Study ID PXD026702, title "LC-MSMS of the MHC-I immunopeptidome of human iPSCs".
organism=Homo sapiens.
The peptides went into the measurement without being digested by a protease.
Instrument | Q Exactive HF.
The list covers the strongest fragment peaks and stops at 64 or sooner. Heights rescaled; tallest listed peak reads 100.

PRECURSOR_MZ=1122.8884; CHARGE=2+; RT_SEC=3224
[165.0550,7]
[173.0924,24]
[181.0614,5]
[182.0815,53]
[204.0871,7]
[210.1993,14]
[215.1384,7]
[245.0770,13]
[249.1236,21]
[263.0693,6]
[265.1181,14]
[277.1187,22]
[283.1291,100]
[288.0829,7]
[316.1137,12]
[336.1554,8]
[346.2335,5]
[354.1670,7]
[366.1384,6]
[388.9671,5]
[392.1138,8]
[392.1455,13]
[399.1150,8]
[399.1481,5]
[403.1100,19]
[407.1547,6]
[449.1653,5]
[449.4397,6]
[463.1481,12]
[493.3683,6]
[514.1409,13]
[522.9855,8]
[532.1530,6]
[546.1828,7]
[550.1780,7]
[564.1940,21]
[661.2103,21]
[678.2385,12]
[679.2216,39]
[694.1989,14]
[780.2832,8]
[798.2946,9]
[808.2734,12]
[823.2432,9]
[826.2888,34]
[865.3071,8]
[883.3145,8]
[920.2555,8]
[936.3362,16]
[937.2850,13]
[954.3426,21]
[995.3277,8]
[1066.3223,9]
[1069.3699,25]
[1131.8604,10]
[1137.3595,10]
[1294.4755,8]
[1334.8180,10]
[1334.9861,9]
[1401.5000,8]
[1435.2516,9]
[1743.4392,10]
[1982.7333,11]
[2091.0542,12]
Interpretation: FEDGDDFGADSDDNM(+15.99)DEATY
Probability: 0.99
Alternatives: n/a
Mods: oxidation on M15
Error: +1.1 ppm
Explained intensity: 65%
Backbone bonds with an ion: 12 of 19
Protein: DNA-directed RNA polymerase III subunit RPC7 (POLR3G, O15318)
Residues the ladder does not order: F1-E2, S11-E17
Fragment assignments: y2 at 283.1291; y1 at 182.0815; b6 at 679.2216; b7 at 826.2888; b10 at 1069.3699; internal-AT at 173.0924; b2 at 277.1187; b6-H2O at 661.2103; b9 at 954.3426; b5 at 564.1940; a2 at 249.1236; internal-DGDD at 403.1100; b9-H2O at 936.3362; y2-H2O at 265.1181; internal-ED at 245.0770; b3 at 392.1455; internal-M(+15.99)DEA at 463.1481; internal-DEA at 316.1137; b7-H2O at 808.2734; a7 at 798.2946; b8 at 883.3145; internal-M(+15.99)DE at 392.1138; y3-H2O at 336.1554; b8-H2O at 865.3071; internal-DGD at 288.0829; y3 at 354.1670; b5-H2O at 546.1828; internal-M(+15.99)D at 263.0693; b4 at 449.1653